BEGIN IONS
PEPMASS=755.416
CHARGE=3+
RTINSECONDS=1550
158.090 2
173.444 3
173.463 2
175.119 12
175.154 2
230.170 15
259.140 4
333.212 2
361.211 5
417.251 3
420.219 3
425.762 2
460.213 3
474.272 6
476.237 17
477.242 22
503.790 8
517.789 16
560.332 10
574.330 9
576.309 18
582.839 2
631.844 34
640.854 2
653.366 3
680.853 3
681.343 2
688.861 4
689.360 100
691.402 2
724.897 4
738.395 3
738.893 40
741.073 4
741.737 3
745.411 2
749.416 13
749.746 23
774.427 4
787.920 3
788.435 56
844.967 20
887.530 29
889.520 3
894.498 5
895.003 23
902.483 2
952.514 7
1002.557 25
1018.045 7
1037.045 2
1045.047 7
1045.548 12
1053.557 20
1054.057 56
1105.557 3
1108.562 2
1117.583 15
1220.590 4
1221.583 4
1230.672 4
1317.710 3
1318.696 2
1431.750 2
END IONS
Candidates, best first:
1. [+229.1629]-MDK[+229.1629]NSIDDVVLVGGSTR	almost certain, 99%
Modifications: a TMT 6/10/11-plex tag on the N-terminus and a TMT 6/10/11-plex tag on K3; Elemental formula: C90[13C]8H168N24[15N]2O32S; Matched intensity: 66%; Source protein: Heat shock 70 kDa protein 3 (HSP70-3, O65719); Organism: Arabidopsis thaliana; Measured neutral mass: 2263.226 Da; Residues the ladder does not order: V10-L11, G14-T16
Labelled peaks: 175.119 y1; 420.219 y4; 477.242 y5; 576.309 y6; 887.530 y9; 1002.557 y10; 1117.583 y11; 1230.672 y12; 1317.710 y13; 1431.750 y14; 895.003 y15(2+); 952.514 y16(2+); 361.211 b1; 476.237 b2; 417.251 b3(2+); 474.272 b4(2+); 517.789 b5(2+); 574.330 b6(2+); 631.844 b7(2+); 689.360 b8(2+); 738.893 b9(2+); 844.967 b11(2+); 894.498 b12(2+); 158.090 y1-NH3; 259.140 y2-NH3; 460.213 y5-NH3; 1037.045 b16-NH3(2+); 333.212 a1; 749.416 precursor-H2O(3+); 749.746 precursor-NH3(3+); 230.170 whole tag

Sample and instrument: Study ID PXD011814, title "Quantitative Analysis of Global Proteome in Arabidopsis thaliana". Material from Arabidopsis thaliana was analysed. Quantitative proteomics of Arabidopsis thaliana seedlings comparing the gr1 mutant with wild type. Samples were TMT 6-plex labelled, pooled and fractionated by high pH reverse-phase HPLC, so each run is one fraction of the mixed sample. Liquid nitrogen grinding, urea lysis, TCA precipitation, trypsin digestion, TMT 6-plex labelling, high pH RP-HPLC into 18 fractions, nanoLC-MS/MS on Q Exactive with EASY-nLC 1000. The sample: material: seedling. Enzymatic digestion was performed using trypsin. The peptide ions were fragmented by HCD; the mass spectrometer was Q Exactive.